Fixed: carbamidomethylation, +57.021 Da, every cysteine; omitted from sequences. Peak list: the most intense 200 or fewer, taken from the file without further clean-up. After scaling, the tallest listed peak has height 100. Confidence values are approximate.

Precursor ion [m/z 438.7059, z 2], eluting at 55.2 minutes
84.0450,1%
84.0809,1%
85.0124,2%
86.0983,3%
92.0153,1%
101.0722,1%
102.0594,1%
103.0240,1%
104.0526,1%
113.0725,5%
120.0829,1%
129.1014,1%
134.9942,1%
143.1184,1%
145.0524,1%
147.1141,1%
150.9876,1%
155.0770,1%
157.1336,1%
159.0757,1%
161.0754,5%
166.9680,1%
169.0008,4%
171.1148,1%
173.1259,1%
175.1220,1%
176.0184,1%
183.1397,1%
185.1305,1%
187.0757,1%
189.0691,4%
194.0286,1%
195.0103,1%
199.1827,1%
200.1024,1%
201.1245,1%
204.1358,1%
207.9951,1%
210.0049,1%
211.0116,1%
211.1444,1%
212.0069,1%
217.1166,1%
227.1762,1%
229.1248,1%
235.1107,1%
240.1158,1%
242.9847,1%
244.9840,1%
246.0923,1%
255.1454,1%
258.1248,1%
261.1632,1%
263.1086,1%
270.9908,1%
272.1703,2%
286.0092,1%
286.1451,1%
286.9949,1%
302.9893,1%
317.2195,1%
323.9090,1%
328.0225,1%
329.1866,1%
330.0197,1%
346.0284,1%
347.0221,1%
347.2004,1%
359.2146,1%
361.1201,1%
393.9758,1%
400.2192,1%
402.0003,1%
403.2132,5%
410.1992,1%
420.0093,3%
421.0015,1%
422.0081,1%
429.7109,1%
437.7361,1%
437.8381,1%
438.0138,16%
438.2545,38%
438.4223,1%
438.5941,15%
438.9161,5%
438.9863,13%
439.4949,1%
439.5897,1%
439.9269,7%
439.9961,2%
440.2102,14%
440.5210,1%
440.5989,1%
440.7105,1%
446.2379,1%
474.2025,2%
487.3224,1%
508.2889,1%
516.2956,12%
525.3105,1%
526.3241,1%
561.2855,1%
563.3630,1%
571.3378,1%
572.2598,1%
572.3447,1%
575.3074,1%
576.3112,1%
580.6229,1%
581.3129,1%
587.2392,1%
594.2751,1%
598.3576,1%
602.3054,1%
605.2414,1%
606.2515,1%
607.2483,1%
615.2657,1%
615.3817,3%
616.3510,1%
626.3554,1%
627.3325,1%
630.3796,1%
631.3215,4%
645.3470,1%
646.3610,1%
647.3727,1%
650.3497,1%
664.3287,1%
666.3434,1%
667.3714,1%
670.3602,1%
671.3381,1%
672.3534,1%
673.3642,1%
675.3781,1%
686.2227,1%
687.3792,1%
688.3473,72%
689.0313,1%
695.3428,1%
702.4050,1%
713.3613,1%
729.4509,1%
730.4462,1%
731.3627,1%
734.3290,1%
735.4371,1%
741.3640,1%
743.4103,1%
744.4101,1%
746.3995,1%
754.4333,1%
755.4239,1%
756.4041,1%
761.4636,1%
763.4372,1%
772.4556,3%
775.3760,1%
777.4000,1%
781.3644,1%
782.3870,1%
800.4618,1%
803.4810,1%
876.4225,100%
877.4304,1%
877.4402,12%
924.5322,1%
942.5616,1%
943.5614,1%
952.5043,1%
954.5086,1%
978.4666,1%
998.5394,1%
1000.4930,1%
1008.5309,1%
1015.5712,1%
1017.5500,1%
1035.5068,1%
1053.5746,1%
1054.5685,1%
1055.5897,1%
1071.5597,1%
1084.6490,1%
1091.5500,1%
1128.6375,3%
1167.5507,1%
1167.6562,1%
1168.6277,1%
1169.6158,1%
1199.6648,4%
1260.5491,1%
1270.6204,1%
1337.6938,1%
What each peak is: y(1) (175.12); y(2) (272.17); y(3) (403.21); y(4) (516.30); y(5) (631.32); y(6) (688.35); y(7)^2 (410.20); b(2) (189.07); b(3) (246.09); b(4) (361.12); b(5) (474.20); b(6) (605.24); y(2)-NH3 (255.15); b(6)-H2O (587.24); a(2) (161.08); Imm-L/I (86.10); Imm-M (104.05)
Sequence: GMGDLMPR
ID confidence: almost certain
Close rivals: -
Modified residues: none | Molecular formula: C35H61N11O11S2 | Calculated monoisotopic mass: 875.3993 Da | Precursor error: -2.4 ppm | Share of listed intensity explained: 28% | Bonds covered: 7 of 7 | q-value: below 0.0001 | Neutral mass: 875.397 Da | Stretches of unproven order: none
Likely interfering peptide: IDAAGLPKDALTK [z=3] - y(1) (147.11); y(7) (772.46); y(9) (942.56); b(10) (952.50); y(12) (1199.66)

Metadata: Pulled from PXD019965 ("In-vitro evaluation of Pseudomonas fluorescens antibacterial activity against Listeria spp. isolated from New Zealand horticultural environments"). The sample under study is from Pseudomonas fluorescens. Sample details: material: cells; medium: BHI broth; time: 24 h growth; extract: whole-cell lysate, tryptic digest. Protein digestion was performed with trypsin. The data come from TripleTOF 6600.